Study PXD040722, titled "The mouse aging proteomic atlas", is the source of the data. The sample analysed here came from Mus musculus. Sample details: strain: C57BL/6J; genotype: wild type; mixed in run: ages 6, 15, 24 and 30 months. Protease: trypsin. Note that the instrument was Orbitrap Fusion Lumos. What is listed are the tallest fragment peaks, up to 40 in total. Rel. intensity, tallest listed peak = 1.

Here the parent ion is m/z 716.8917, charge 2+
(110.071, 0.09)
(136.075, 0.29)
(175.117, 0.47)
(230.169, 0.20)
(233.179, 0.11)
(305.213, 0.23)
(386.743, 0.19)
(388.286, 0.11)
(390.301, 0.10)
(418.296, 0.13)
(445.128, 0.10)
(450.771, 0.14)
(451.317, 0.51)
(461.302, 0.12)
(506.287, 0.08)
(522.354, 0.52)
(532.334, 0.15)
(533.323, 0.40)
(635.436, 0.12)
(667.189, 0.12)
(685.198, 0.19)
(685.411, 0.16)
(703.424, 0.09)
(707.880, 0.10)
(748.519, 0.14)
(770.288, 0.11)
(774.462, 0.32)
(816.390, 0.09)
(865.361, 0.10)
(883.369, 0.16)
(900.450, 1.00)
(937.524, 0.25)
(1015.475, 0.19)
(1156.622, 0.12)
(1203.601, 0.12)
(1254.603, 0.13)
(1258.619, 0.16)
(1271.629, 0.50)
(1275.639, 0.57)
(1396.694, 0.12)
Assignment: (tmtpro)-LDLGAYYSAR
Match confidence: high, 99%
Modifications: a TMTpro tag on the N-terminus | Molecular formula: C59[13C]7H102N14[15N]2O19 | Share of listed intensity explained: 43% | Bonds covered: 6 of 9 | Protein match: NADH dehydrogenase [ubiquinone] 1 beta subcomplex subunit 10 (Ndufb10, Q9DCS9) | Precursor neutral mass: 1431.769 Da | Specificity: one end was not made by the enzyme | Order not fixed by the main ion series: L3-G4, Y7-A9
Fragment ions: 175.12 [y1]; 900.45 [y8]; 1015.48 [y9]; 418.30 [b1]; 533.32 [b2]; 703.42 [b4]; 774.46 [b5]; 937.52 [b6]; 685.41 [b4-18]; 390.30 [a1]; 707.88 [precursor-18^2]; 136.08 [Y immonium]; 305.21 [cleaved tag]